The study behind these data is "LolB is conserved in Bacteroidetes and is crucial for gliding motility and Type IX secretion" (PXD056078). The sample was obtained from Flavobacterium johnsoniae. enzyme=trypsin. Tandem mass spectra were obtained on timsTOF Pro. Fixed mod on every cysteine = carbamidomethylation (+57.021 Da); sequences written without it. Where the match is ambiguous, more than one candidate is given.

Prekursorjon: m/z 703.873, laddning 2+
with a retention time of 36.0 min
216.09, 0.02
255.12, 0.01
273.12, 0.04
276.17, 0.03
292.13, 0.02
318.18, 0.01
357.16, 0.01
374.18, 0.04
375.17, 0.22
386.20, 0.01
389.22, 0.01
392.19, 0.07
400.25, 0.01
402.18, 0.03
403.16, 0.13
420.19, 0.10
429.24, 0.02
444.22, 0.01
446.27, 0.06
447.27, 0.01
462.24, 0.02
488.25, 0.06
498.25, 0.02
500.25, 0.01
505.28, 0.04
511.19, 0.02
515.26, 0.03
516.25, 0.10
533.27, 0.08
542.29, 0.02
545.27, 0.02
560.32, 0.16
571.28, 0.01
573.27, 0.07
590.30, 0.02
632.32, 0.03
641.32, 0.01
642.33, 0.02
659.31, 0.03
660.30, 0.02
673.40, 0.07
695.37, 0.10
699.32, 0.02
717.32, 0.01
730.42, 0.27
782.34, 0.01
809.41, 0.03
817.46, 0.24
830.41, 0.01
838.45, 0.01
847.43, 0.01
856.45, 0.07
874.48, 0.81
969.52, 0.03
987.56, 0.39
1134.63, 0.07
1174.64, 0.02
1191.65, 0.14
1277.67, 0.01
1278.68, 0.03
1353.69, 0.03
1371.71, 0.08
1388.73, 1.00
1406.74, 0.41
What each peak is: y2 = 276.17, y4 = 446.27, y5 = 560.32, y6 = 673.40, y7 = 730.42, y8 = 817.46, y9 = 874.48, y10 = 987.56, y11 = 1134.63, y12 = 1191.65, y13 = 1278.68, b2 = 216.09, b3 = 273.12, b4 = 420.19, b5 = 533.27, b6 = 590.30, b9 = 847.43, y9-H2O = 856.45, y9-NH3++ = 429.24, y12-NH3 = 1174.64, b4-H2O = 402.18, b4-NH3 = 403.16, b5-H2O = 515.26, b5-NH3 = 516.25, b6-NH3 = 573.27, b7-H2O = 659.31, b7-NH3 = 660.30, b8-NH3 = 717.32, b9-NH3 = 830.41, a4 = 392.19, a5 = 505.28, prec-NH3++ = 695.37, prec = 1406.74, internal SGF = 292.13, internal GFL = 318.18, internal NAVT = 386.20
Proposed peptide: QSGFLGSGINAVTR
Estimated confidence: very strong, 99%
Other contenders: none
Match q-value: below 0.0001 | Protein match: TonB-dependent transporter Oar-like beta-barrel domain-containing protein (Fjoh_3841, A5FD66) | Protein positions: 225-238 | Protein's organism: Flavobacterium johnsoniae | Residues the ladder does not order: A11-V12, T13-R14